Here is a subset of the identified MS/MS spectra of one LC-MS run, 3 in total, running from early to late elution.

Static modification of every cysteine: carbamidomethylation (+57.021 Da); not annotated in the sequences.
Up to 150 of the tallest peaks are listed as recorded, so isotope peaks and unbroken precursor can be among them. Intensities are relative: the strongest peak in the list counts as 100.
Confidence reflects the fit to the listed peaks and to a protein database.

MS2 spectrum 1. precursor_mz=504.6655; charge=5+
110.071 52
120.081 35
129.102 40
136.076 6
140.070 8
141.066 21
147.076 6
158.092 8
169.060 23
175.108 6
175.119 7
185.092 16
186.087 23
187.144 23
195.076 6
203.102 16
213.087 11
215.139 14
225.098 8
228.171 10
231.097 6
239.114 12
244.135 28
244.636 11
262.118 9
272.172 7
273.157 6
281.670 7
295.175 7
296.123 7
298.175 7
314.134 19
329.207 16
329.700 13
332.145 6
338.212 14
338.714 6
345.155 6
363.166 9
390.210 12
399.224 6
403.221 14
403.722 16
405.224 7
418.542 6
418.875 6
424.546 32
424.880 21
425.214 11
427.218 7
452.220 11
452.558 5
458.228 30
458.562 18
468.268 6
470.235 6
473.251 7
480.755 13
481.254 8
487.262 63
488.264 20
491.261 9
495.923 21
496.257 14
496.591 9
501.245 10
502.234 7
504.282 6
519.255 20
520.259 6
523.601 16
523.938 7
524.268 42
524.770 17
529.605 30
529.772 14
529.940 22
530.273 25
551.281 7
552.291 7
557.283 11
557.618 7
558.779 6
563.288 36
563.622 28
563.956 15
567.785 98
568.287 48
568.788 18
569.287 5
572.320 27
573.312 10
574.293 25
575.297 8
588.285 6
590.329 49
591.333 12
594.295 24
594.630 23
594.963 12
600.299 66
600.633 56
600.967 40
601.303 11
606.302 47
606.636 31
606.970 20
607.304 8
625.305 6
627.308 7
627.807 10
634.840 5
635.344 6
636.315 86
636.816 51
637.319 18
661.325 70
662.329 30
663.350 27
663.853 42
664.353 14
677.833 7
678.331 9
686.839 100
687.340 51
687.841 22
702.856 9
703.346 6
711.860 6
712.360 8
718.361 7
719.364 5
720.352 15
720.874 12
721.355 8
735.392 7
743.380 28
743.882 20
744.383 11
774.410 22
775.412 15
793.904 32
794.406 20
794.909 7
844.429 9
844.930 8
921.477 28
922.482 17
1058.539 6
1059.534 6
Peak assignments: 175.119 -> y(1) +R, 272.172 -> y(2) +P, 735.392 -> y(6), 480.755 -> y(9)²⁺ +GPA, 524.268 -> y(10)²⁺ +S, 567.785 -> y(11)²⁺ +S, 636.315 -> y(12)²⁺ +H, 424.546 -> y(12)³⁺, 686.839 -> y(13)²⁺ +T, 458.228 -> y(13)³⁺, 743.380 -> y(14)²⁺ +L, 495.923 -> y(14)³⁺, 793.904 -> y(15)²⁺ +T, 529.605 -> y(15)³⁺, 844.429 -> y(16)²⁺ +T, 563.288 -> y(16)³⁺, 606.302 -> y(17)³⁺ +E, 228.171 -> b(2) +VK, 590.329 -> b(5) +FNT, 158.092 -> y(1)-NH3, 468.268 -> y(4)-NH3, 718.361 -> y(6)-NH3, 558.779 -> y(11)-H2O²⁺, 627.308 -> y(12)-H2O²⁺, 627.807 -> y(12)-NH3²⁺, 677.833 -> y(13)-H2O²⁺, 678.331 -> y(13)-NH3²⁺, 572.320 -> b(5)-H2O, 175.108 -> internal-TT-CO, 185.092 -> internal-TT-H2O, 187.144 -> internal-TI-CO, 203.102 -> internal-TT, 213.087 -> internal-ET-H2O, 215.139 -> internal-TI, 225.098 -> internal-HS, 231.097 -> internal-ET, 239.114 -> internal-TH, 262.118 -> internal-FN, 314.134 -> internal-ETT-H2O, 332.145 -> internal-ETT, 345.155 -> internal-FNT-H2O, 363.166 -> internal-FNT, 390.210 -> internal-KFN, 491.261 -> internal-KFNT, 110.071 -> immonium H, 120.081 -> immonium F, 136.076 -> immonium Y, 424.880 -> y(12)³⁺ isotope, 425.214 -> y(12)³⁺ 2nd isotope, 458.562 -> y(13)³⁺ isotope, 481.254 -> y(9)²⁺ isotope, 496.257 -> y(14)³⁺ isotope, 496.591 -> y(14)³⁺ 2nd isotope, 524.770 -> y(10)²⁺ isotope, 529.940 -> y(15)³⁺ isotope, 530.273 -> y(15)³⁺ 2nd isotope, 563.622 -> y(16)³⁺ isotope, 563.956 -> y(16)³⁺ 2nd isotope, 568.287 -> y(11)²⁺ isotope, 568.788 -> y(11)²⁺ 2nd isotope, 569.287 -> y(11)²⁺ 3rd isotope, 591.333 -> b(5) isotope, 606.636 -> y(17)³⁺ isotope, 606.970 -> y(17)³⁺ 2nd isotope, 607.304 -> y(17)³⁺ 3rd isotope, 636.816 -> y(12)²⁺ isotope, 637.319 -> y(12)²⁺ 2nd isotope, 687.340 -> y(13)²⁺ isotope, 687.841 -> y(13)²⁺ 2nd isotope, 719.364 -> y(6)-NH3 isotope, 743.882 -> y(14)²⁺ isotope, 744.383 -> y(14)²⁺ 2nd isotope, 794.406 -> y(15)²⁺ isotope, 794.909 -> y(15)²⁺ 2nd isotope, 844.930 -> y(16)²⁺ isotope
Peptide: VKFNTIETTLTHSSGPASYGRPR, 99%

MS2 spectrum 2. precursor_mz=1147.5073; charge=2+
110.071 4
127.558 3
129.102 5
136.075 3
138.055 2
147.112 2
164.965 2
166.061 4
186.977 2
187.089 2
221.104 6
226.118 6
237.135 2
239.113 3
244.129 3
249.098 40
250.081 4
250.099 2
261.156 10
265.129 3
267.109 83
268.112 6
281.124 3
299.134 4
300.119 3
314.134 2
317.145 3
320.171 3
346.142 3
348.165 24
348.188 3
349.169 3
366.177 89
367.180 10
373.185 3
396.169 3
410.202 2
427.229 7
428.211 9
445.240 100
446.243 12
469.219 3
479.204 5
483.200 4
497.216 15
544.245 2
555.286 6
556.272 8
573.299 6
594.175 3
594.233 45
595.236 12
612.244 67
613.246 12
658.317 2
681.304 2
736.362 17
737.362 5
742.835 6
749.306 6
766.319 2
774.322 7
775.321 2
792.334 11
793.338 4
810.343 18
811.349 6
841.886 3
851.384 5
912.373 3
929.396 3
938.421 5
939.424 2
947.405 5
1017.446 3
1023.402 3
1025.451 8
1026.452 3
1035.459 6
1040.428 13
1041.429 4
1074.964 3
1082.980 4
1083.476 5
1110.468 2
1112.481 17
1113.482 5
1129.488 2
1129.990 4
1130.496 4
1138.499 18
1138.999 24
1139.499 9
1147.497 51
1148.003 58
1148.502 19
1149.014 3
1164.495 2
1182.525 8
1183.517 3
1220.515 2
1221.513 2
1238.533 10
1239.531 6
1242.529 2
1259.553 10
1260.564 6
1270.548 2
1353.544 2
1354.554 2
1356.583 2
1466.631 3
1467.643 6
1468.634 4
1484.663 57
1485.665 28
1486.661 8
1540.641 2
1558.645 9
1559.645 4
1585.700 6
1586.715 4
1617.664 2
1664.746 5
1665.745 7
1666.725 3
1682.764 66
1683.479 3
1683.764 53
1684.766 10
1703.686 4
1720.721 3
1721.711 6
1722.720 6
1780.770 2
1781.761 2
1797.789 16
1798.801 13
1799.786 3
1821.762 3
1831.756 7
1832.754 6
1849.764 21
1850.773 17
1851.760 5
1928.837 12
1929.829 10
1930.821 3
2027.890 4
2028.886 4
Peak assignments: 147.112 -> y(1) +K, 261.156 -> y(2) +N, 348.188 -> y(3) +S, 445.240 -> y(4) +P, 573.299 -> y(5) +Q, 736.362 -> y(6) +Y, 851.384 -> y(7) +D, 938.421 -> y(8) +S, 1025.451 -> y(9) +S, 1112.481 -> y(10) +S, 1259.553 -> y(11) +F, 1484.663 -> y(13) +PQ, 742.835 -> y(13)²⁺, 1585.700 -> y(14) +T, 1682.764 -> y(15) +P, 841.886 -> y(15)²⁺, 1797.789 -> y(16) +D, 1928.837 -> y(17) +M, 2027.890 -> y(18) +V, 1082.980 -> y(19)²⁺ +H, 267.109 -> b(2) +EH, 366.177 -> b(3) +V, 497.216 -> b(4) +M, 612.244 -> b(5) +D, 810.343 -> b(7) +PT, 1035.459 -> b(9) +PQ, 1182.525 -> b(10) +F, 1356.583 -> b(12) +SS, 1558.645 -> b(14) +SD, 1721.711 -> b(15) +Y, 1849.764 -> b(16) +Q, 129.102 -> y(1)-H2O, 244.129 -> y(2)-NH3, 427.229 -> y(4)-H2O, 428.211 -> y(4)-NH3, 555.286 -> y(5)-H2O, 556.272 -> y(5)-NH3, 1242.529 -> y(11)-NH3, 1467.643 -> y(13)-NH3, 1664.746 -> y(15)-H2O, 1665.745 -> y(15)-NH3, 1780.770 -> y(16)-NH3, 249.098 -> b(2)-H2O, 348.165 -> b(3)-H2O, 479.204 -> b(4)-H2O, 594.233 -> b(5)-H2O, 792.334 -> b(7)-H2O, 1540.641 -> b(14)-H2O, 1703.686 -> b(15)-H2O, 1831.756 -> b(16)-H2O, 239.113 -> a(2), 469.219 -> a(4), 1821.762 -> a(16), 1138.499 -> parent-H2O²⁺, 1147.497 -> parent²⁺, 226.118 -> internal-PQ, 237.135 -> internal-HV, 281.124 -> internal-PSN-H2O, 299.134 -> internal-PSN, 314.134 -> internal-DPT, 346.142 -> internal-VMD, 373.185 -> internal-PQF, 483.200 -> internal-HVMD, 658.317 -> internal-PTPQFS, 110.071 -> immonium H, 136.075 -> immonium Y, 250.099 -> b(2)-H2O isotope, 268.112 -> b(2) isotope, 349.169 -> b(3)-H2O isotope, 367.180 -> b(3) isotope, 446.243 -> y(4) isotope, 595.236 -> b(5)-H2O isotope, 613.246 -> b(5) isotope, 737.362 -> y(6) isotope, 793.338 -> b(7)-H2O isotope, 811.349 -> b(7) isotope, 939.424 -> y(8) isotope, 1026.452 -> y(9) isotope, 1083.476 -> y(19)²⁺ isotope, 1113.482 -> y(10) isotope, 1138.999 -> parent-H2O²⁺ isotope, 1139.499 -> parent-H2O²⁺ 2nd isotope, 1148.003 -> parent²⁺ isotope, 1148.502 -> parent²⁺ 2nd isotope, 1149.014 -> parent²⁺ 3rd isotope, 1260.564 -> y(11) isotope, 1468.634 -> y(13)-NH3 isotope, 1485.665 -> y(13) isotope, 1486.661 -> y(13) 2nd isotope, 1559.645 -> b(14) isotope, 1586.715 -> y(14) isotope, 1683.764 -> y(15) isotope, 1684.766 -> y(15) 2nd isotope, 1722.720 -> b(15) isotope, 1781.761 -> y(16)-NH3 isotope, 1798.801 -> y(16) isotope, 1832.754 -> b(16)-H2O isotope, 1850.773 -> b(16) isotope, 1929.829 -> y(17) isotope, 1930.821 -> y(17) 2nd isotope, 2028.886 -> y(18) isotope
Peptide: EHVMDPTPQFSSSDYQPSNK, 99%

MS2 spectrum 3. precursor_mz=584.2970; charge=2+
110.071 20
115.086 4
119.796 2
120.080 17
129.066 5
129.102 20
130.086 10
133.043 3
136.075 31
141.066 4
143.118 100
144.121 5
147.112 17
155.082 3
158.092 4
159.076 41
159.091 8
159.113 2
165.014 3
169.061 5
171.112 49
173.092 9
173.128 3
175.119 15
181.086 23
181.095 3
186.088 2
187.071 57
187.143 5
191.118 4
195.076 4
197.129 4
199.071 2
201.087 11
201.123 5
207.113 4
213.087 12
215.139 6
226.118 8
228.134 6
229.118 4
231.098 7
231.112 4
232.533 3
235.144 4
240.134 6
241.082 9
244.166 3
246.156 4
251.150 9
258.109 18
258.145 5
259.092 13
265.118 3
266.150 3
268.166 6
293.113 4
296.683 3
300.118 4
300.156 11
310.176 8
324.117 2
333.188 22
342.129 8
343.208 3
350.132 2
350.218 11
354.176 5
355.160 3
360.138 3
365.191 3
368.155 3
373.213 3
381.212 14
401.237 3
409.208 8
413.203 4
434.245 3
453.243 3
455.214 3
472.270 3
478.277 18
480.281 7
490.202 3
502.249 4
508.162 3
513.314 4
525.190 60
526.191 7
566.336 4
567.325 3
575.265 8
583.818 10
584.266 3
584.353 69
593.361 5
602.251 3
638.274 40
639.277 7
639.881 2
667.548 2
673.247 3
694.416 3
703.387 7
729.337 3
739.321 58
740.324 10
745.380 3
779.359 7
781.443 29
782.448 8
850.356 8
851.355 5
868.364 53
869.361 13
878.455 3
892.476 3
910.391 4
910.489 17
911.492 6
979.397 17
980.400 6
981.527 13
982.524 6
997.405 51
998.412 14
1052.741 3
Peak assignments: 147.112 -> y(1) +K, 310.176 -> y(2) +Y, 381.212 -> y(3) +A, 480.281 -> y(4) +V, 593.361 -> y(5) +L, 694.416 -> y(6) +T, 781.443 -> y(7) +S, 910.489 -> y(8) +E, 981.527 -> y(9) +A, 187.071 -> b(2) +DA, 258.109 -> b(3) +A, 129.102 -> y(1)-H2O, 130.086 -> y(1)-NH3, 892.476 -> y(8)-H2O, 169.061 -> b(2)-H2O, 159.076 -> a(2), 401.237 -> internal-STLV, 136.075 -> immonium Y, 782.448 -> y(7) isotope, 911.492 -> y(8) isotope, 982.524 -> y(9) isotope
Peptide: DAAESTLVAYK, 99%

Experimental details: Recorded for this sample: organism: Brassica napus; material: rapeseed protein isolate; extract: alkaline extraction, acid precipitation, soluble at pH 7.2, ultrafiltration 3 kDa. Protease for the digest: trypsin. Instrument and fragmentation method: Orbitrap Exploris 480, HCD.